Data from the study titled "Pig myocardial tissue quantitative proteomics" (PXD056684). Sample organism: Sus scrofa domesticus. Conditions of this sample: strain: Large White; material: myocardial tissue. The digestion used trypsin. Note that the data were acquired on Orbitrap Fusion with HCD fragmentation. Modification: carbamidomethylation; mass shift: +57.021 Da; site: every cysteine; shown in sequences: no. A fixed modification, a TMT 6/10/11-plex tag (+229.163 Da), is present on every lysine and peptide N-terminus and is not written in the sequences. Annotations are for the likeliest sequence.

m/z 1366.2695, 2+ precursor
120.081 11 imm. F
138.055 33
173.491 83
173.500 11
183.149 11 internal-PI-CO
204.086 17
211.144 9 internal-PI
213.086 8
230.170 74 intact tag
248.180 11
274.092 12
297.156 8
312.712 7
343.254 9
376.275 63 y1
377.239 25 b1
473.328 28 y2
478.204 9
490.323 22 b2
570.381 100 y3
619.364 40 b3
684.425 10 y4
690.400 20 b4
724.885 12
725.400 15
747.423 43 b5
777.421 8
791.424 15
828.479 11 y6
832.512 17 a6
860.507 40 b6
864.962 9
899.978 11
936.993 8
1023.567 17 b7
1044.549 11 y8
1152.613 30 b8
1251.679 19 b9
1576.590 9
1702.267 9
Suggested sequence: FLEAGIYEVPIIITDSGNPPK
ID confidence: almost certain
Also possible: none
Error: -0.2 ppm | Bonds covered: 15 of 20 | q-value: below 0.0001 | Observed mass: 2730.524 Da